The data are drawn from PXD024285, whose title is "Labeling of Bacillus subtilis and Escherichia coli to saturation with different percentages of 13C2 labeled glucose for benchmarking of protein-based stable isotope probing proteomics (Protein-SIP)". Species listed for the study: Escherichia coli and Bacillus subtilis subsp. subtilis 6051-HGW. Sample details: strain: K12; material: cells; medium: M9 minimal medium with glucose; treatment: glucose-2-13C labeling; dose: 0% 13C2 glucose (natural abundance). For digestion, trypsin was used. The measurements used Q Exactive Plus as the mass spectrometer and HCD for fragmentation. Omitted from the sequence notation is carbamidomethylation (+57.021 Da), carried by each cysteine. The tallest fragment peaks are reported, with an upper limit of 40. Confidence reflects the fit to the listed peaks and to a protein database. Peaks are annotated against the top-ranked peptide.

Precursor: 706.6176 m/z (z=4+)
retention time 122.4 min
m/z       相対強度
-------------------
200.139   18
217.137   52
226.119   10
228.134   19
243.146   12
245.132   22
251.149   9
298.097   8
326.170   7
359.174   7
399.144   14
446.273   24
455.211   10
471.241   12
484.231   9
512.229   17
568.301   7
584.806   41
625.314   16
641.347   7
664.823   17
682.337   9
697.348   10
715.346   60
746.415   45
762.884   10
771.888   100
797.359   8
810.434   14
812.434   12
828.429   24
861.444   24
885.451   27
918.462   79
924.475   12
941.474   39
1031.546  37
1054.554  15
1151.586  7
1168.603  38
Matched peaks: internal-LN-CO at 200.14; a2 at 217.14; internal-LN at 228.13; internal-NK at 243.15; b2 at 245.13; internal-HL at 251.15; internal-CH at 298.10; internal-PVE at 326.17; b3 at 359.17; internal-TCH at 399.14; y4 at 446.27; internal-PVEE at 455.21; b8++ at 471.24; internal-ITCH at 512.23; internal-PVEEL at 568.30; b10++ at 584.81; b11++ at 641.35; y13++ at 664.82; internal-PVEELN at 682.34; y14++ at 715.35; y8 at 746.42; y15-H2O++ at 762.88; y15++ at 771.89; b7 at 812.43; b14++ at 828.43; y9 at 861.44; y17++ at 885.45; y10 at 918.46; b8 at 941.47; y11 at 1031.55; b9 at 1054.55; b10-NH3 at 1151.59; b10 at 1168.60
Putative peptide: MLNKPVEELNIITCHLGN(deam)GGSVSAIR - firm, 99%
Modified residues: deamidation on N18 | Chemical formula: C120H203N35O39S2 | Error: -0.2 ppm | Matched intensity: 91% | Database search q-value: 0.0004 | Protein: Acetate kinase (ackA, P0A6A5) | Protein positions: 196-221 | Measured neutral mass: 2822.441 Da | Order not fixed by the main ion series: M1-L2, K4-E7, G19-V22, S23-R26